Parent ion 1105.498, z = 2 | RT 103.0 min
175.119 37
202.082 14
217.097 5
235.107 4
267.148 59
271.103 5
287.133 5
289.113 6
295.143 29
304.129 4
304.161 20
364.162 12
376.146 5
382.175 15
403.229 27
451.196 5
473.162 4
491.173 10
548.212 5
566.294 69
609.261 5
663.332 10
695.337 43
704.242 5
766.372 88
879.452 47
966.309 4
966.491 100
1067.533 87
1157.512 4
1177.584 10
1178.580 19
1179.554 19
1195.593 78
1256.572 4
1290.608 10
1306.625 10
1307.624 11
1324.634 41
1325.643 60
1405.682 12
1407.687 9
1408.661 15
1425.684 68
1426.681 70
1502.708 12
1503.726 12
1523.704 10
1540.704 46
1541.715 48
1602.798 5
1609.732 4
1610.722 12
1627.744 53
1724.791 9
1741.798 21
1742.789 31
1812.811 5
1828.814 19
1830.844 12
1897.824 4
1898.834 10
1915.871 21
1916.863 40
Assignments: 175.12 -> y1, 202.08 -> int(SN), 217.10 -> int(FS-H2O), 235.11 -> int(FS), 267.15 -> a2, 271.10 -> int(SSN-H2O), 287.13 -> y2-NH3, 289.11 -> int(SSN), 295.14 -> b2, 304.16 -> y2, 364.16 -> b3-H2O, 376.15 -> int(SSNS), 382.18 -> b3, 403.23 -> y3, 451.20 -> b4-H2O, 566.29 -> y4, 695.34 -> y5, 766.37 -> y6, 879.45 -> y7, 966.49 -> y8, 1067.53 -> y9, 1177.58 -> y10-H2O, 1195.59 -> y10, 1306.63 -> y11-H2O, 1307.62 -> y11-H2O 13C, 1324.63 -> y11, 1325.64 -> y11 13C, 1407.69 -> y12-H2O, 1408.66 -> y12-NH3, 1425.68 -> y12, 1426.68 -> y12 13C, 1540.70 -> y13, 1541.72 -> y13 13C, 1609.73 -> y14-H2O, 1610.72 -> y14-NH3, 1627.74 -> y14, 1741.80 -> y15, 1742.79 -> y15 13C, 1828.81 -> y16, 1897.82 -> y17-H2O, 1898.83 -> y17-NH3
Putative IDs:
1. FFSSNSDTEQTSLAEYVER - near certain
Modifications: none | Chemical formula: C95H140N24O37 | Order not shown by the fragments: none

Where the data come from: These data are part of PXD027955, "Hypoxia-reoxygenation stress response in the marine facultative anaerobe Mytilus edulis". This sample is of Mytilus edulis origin. Sample details: material: digestive gland mitochondria; extract: phosphoprotein enrichment; treatment: hypoxia-reoxygenation (10 min anoxia, 15 min reoxygenation). Protease: trypsin. These spectra were measured on Q Exactive.